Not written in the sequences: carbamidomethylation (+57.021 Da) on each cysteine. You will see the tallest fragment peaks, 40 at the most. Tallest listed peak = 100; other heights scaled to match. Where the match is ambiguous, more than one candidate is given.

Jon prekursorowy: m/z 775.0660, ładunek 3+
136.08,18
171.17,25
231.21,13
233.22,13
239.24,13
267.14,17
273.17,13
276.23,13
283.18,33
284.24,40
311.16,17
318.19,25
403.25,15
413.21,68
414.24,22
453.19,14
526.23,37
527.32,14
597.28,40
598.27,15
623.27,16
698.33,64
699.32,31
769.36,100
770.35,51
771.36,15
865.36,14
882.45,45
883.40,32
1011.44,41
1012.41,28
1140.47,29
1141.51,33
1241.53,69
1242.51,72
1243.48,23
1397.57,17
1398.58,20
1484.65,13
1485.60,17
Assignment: IGIFYGSTSGVTEEIATALHEK
Certainty: 99%
Could also be: -
Mods: none | Chemical formula: C104H163N25O35 | Precursor error: +0.8 ppm | Bond coverage: 14 of 21 | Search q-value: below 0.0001 | Species: Trichodesmium erythraeum | Precursor neutral mass: 2322.176 Da | Order not fixed by the main ion series: I1-G2, F4-T8, G10-V11, E21-K22
Annotated peaks: 276.23 y2+ | 413.21 y3+ | 526.23 y4+ | 597.28 y5+ | 698.33 y6+ | 769.36 y7+ | 882.45 y8+ | 1011.44 y9+ | 1140.47 y10+ | 1241.53 y11+ | 1397.57 y13+ | 1484.65 y14+ | 171.17 b2+ | 284.24 b3+ | 403.25 a4+ | 623.27 a6+ | 865.36 y17++ or y8-NH3+ | 136.08 immonium Y | 414.24 y3+ isotope | 527.32 y4+ isotope | 598.27 y5+ isotope | 770.35 y7+ isotope | 883.40 y8+ isotope | 1012.41 y9+ isotope

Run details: The sample comes from Trichodesmium erythraeum IMS101. Experimental condition: strain: IMS101. Enzyme used for proteolysis: trypsin. Instrument: Orbitrap Fusion. MS2 resolution: low (0.5 m/z tolerance).